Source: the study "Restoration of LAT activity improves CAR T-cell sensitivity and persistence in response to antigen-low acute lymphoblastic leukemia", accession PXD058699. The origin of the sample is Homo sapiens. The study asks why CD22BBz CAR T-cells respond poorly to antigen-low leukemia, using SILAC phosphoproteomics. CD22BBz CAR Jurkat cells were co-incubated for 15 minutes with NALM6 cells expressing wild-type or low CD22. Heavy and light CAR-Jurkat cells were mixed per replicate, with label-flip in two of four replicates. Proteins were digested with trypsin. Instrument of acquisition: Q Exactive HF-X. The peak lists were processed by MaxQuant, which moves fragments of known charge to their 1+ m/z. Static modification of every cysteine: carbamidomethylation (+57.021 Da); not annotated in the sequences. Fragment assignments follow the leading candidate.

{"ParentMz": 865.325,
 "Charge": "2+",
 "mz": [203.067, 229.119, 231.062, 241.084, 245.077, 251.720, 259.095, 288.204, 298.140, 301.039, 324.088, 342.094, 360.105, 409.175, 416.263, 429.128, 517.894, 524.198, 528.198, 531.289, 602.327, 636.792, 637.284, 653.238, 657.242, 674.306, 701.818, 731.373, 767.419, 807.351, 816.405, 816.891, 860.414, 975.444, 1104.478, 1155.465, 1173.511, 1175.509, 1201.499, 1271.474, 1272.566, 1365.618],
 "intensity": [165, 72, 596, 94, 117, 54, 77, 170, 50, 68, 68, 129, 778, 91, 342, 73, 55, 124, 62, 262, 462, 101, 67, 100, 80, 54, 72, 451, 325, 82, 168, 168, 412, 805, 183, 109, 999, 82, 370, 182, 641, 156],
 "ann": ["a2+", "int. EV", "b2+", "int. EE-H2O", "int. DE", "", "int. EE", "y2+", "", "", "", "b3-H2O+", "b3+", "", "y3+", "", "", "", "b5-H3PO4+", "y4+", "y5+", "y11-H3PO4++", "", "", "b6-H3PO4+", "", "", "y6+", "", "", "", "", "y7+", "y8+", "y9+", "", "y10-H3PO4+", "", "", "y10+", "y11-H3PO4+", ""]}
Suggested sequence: DDEVS(ph)EDEEADQLR
Conf.: 0.99
Modifications: phosphorylation on S5 | Formula: C64H101N18O36P | Calculated mass: 1728.6363 Da | Bond coverage: 11 of 13 | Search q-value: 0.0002 | Source protein: Peroxisomal leader peptide-processing protease (TYSND1, Q2T9J0) | Location: 167-180